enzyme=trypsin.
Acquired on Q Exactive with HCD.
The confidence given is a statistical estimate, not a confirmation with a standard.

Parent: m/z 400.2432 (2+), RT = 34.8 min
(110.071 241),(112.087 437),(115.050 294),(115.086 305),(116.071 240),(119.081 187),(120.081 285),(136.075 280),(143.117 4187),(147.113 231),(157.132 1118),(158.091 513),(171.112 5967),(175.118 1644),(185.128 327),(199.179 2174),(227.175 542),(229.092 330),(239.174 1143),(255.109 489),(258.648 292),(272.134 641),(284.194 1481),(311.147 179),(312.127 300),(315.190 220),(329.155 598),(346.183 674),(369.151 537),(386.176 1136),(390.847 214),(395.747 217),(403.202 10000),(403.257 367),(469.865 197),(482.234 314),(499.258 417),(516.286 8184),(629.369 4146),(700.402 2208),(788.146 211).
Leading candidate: VAILGGNR (moderate, 70%); else VAIIGGNR (very low, 25%)
Mass alone cannot separate the I and L versions.
Precursor neutral mass: 798.472 Da
Peak labels (first sequence): y1+ +R = 175.118; y3+ +GN = 346.183; y4+ +G = 403.202; y5+ +L = 516.286; y5++ = 258.648; y6+ +I = 629.369; y6++ = 315.190; y7+ +A = 700.402; b2+ +VA = 171.112; b3+ +I = 284.194; y1-NH3+ = 158.091; y2-NH3+ = 272.134; y3-NH3+ = 329.155; y4-NH3+ = 386.176; y5-NH3+ = 499.258; a2+ = 143.117; int. GG = 115.050; int. AI-CO = 157.132; int. AI = 185.128; int. IL-CO = 199.179; int. IL = 227.175; int. GGN = 229.092; imm(R-NH3) = 112.087